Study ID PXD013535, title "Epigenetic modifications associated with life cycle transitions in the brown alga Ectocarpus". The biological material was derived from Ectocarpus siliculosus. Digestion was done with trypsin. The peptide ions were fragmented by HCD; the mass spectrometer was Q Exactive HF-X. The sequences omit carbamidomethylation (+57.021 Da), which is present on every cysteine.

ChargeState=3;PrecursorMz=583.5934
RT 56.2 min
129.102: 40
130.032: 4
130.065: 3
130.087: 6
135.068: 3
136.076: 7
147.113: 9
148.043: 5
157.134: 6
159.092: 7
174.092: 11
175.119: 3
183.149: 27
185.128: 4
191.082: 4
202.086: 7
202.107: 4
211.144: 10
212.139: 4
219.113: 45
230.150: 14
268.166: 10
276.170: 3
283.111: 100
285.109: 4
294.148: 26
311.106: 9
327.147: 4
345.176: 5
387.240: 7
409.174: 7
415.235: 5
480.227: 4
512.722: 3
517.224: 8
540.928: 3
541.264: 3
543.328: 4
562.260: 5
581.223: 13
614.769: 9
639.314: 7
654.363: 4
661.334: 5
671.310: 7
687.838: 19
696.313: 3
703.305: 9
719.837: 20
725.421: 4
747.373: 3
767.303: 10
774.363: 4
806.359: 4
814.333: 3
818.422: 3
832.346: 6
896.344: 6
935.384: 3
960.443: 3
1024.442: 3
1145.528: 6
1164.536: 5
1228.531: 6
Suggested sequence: M[Oxidation]YPLGFKEWGDDM[Oxidation]K 99%
Formula: C79H113N17O24S2 | Calculated monoisotopic mass: 1747.7586 Da | Mass error: -0.1 ppm | Bonds covered: 10 of 13 | Observed mass: 1747.758 Da
Matched peaks:
y1-H2O: 129.102
y1-NH3: 130.087
imm Y: 136.076
y1: 147.113
imm W: 159.092
PL-CO internal: 183.149
PL internal: 211.144
y2-CH4SO: 230.150
PLG internal: 268.166
FK internal: 276.170
a2: 283.111
y2: 294.148
b2: 311.106
y3-CH4SO: 345.176
y3: 409.174
PLGF internal: 415.235
y12³⁺: 480.227
y8²⁺: 512.722
y5-CH4SO: 517.224
PLGFK internal: 543.328
p-CH4SO³⁺: 562.260
y5: 581.223
y10²⁺: 614.769
y11-CH4SO²⁺: 639.314
b6-CH4SO: 661.334
y11²⁺: 671.310
y12-CH4SO²⁺: 687.838
y6-CH4SO: 703.305
y12²⁺: 719.837
y6: 767.303
y7-CH4SO: 832.346
y7: 896.344
y8-CH4SO: 960.443
y8: 1024.442
y10-CH4SO: 1164.536
y10: 1228.531